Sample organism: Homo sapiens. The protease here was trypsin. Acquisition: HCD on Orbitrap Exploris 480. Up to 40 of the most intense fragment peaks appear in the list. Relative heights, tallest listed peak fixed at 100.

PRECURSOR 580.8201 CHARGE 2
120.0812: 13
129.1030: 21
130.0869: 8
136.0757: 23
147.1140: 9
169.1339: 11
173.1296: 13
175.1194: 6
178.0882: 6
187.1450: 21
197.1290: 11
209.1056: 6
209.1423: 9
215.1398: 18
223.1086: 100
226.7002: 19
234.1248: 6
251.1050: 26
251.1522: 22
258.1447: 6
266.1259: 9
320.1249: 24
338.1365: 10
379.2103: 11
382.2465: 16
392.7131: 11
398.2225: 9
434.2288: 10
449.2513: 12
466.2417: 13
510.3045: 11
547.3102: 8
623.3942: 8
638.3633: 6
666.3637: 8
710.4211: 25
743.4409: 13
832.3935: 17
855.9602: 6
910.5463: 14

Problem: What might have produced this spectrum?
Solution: SYSISIGAHLL
How sure: 0.99

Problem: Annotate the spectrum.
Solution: 223.1086: a2 | 251.1050: b2 | 710.4211: y7 | 320.1249: b3-H2O | 136.0757: immonium Y | 251.1522: int HL | 382.2465: y3 | 910.5463: y9 | 379.2103: int IGAH | 510.3045: y5 | 338.1365: b3 | 266.1259: int GAH | 623.3942: y6 | 209.1056: int AH | 258.1447: int SIG